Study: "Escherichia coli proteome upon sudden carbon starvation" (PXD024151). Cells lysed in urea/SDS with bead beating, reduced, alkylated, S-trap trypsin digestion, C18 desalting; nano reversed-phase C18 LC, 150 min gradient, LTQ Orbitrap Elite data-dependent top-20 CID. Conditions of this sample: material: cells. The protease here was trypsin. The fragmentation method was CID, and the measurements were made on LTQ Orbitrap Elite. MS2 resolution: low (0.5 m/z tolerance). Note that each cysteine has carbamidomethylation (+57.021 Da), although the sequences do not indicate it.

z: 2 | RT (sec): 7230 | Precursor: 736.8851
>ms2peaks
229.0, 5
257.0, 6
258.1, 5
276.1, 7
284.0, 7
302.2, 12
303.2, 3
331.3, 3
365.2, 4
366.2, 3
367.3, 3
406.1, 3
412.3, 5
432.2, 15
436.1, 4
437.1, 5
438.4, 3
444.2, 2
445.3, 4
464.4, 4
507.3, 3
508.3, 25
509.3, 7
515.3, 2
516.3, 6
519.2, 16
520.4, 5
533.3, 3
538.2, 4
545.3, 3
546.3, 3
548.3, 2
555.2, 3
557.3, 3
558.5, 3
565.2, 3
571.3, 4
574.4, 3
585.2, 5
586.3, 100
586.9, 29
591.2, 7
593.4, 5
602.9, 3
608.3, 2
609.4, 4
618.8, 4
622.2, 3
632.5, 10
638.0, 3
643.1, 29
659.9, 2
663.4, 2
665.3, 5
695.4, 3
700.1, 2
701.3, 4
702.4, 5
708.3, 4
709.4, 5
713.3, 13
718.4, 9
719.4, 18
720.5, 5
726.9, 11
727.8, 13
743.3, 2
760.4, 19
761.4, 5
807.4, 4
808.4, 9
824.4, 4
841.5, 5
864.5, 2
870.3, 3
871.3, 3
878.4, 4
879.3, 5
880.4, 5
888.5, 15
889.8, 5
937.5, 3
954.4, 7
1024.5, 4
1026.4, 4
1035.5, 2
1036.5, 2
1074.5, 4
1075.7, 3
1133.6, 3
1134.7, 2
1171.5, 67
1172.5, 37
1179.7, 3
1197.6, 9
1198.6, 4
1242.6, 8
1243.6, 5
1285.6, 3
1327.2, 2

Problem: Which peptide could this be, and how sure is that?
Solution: {"GMLPWQQLSGVEK": "near certain, 99%"}

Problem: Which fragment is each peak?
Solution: 276.1: y2; 284.0: b3-H2O; 302.2: b3; 432.2: y4; 519.2: y5; 520.4: y5 iso1; 557.3: a5; 585.2: b5; 586.3: y10++; 632.5: y6; 643.1: y11++; 695.4: b6-H2O; 713.3: b6; 727.8: p-H2O++; 743.3: y7-NH3; 760.4: y7; 761.4: y7 iso1; 824.4: b7-NH3; 841.5: b7; 888.5: y8; 937.5: b8-NH3; 954.4: b8; 1024.5: b9-NH3; 1074.5: y9; 1171.5: y10; 1172.5: y10 iso1; 1197.6: b11; 1198.6: b11 iso1

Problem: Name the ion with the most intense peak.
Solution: m/z 586.3 is labelled y10++, which refers to the last 10 residues (PWQQLSGVEK), charge 2+.

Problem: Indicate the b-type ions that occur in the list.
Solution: b3, b5, b6, b7, b8 and b11.

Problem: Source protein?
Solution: Single-stranded-DNA-specific exonuclease RecJ (recJ, P21893), residues 47 to 59.

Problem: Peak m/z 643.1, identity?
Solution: What appears at m/z 643.1 is y11++, namely the last 11 residues (LPWQQLSGVEK), charge 2+.